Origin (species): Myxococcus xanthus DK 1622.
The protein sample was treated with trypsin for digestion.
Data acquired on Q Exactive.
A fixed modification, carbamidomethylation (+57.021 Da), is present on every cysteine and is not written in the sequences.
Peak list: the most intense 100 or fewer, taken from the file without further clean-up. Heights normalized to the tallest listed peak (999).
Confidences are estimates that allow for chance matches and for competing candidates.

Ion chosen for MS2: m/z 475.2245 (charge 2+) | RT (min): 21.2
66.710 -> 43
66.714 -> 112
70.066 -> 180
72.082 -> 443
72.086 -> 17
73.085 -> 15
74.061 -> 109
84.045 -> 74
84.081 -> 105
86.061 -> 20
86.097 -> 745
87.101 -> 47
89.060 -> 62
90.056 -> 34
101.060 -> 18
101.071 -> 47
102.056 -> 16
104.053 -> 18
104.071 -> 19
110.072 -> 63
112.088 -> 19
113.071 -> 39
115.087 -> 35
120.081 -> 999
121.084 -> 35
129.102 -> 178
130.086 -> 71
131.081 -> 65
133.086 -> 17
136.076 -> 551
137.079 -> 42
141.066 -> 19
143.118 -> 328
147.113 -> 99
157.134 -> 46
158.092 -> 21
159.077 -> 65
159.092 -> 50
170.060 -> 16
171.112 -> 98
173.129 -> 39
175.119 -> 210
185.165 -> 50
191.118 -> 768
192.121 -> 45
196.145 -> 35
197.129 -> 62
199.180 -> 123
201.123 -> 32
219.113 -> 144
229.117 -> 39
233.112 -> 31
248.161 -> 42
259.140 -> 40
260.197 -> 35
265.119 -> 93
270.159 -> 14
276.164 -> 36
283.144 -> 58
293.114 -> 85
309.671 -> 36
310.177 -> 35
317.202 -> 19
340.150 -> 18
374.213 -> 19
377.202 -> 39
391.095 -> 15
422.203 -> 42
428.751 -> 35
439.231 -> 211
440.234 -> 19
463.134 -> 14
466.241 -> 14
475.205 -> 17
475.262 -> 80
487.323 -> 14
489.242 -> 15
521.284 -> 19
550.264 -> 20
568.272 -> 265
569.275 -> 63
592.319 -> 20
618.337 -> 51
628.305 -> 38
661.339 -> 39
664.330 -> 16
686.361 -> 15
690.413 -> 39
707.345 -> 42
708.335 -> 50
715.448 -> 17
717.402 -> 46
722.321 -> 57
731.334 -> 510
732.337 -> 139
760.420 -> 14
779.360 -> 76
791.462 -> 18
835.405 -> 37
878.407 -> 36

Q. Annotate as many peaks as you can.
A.
74.061 immonium T
84.045 immonium E-H2O
102.056 immonium E
112.088 immonium R-NH3
120.081 immonium F
121.084 immonium F isotope
136.076 immonium Y
137.079 immonium Y isotope
158.092 y1-NH3
175.119 y1
191.118 a2
192.121 a2 isotope
219.113 b2
259.140 y2-NH3
265.119 internal YT
276.164 y2
293.114 internal YE
422.203 y3-NH3
439.231 y3
440.234 y3 isotope
550.264 y4-H2O
568.272 y4
569.275 y4 isotope
731.334 y5
732.337 y5 isotope
878.407 y6

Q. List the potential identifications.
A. {"AFYEYTR": 0.99}

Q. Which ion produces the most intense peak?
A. mz=120.081; ion=immonium F; description=the immonium ion of phenylalanine

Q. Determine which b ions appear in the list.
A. b2.